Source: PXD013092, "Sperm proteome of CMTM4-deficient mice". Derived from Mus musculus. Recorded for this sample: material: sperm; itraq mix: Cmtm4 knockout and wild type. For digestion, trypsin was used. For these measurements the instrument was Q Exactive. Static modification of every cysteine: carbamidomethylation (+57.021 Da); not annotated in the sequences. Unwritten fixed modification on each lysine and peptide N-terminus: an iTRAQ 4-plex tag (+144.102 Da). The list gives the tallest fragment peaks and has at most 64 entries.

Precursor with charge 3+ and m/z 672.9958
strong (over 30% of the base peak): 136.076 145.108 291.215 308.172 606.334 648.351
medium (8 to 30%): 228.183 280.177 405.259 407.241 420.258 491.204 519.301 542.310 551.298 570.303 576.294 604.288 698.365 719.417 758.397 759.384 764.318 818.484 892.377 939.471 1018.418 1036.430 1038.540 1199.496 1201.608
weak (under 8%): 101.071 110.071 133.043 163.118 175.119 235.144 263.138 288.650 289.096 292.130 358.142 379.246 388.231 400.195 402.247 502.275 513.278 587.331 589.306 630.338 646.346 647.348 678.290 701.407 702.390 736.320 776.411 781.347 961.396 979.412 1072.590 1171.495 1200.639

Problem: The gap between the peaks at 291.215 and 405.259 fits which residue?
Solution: Subtraction gives 114.044, which matches the residue mass of asparagine (N) (114.043).

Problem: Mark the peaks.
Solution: y1 +K at 291.215 | y2 +N at 405.259 | y3 +N at 519.301 | y4 +S at 606.334 | y5 +L at 719.417 | y6 +V at 818.484 | b3 +EGC at 491.204 | b4 +I at 604.288 | b5 +C at 764.318 | b6 +Q at 892.377 | b7 +S at 979.412 | b8 +G at 1036.430 | b9 +Y at 1199.496 | y2-NH3 at 388.231 | y3-NH3 at 502.275 | y4-NH3 at 589.306 | y5-H2O at 701.407 | y5-NH3 at 702.390 | b7-H2O at 961.396 | b8-H2O at 1018.418 | a4 at 576.294 | a5 at 736.320 | a9 at 1171.495 | immonium Q at 101.071 | immonium C(cam) at 133.043 | immonium Y at 136.076 | cleaved tag at 145.108

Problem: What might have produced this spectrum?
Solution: EGCICQSGYVLSNNK [very strong, 99%]

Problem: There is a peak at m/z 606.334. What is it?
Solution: Assignment for m/z 606.334: y4, i.e. the last 4 residues (SNNK), charge 1+.

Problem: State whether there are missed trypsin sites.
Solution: Count: 0.

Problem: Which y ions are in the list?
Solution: y1, y2, y3, y4, y5 and y6.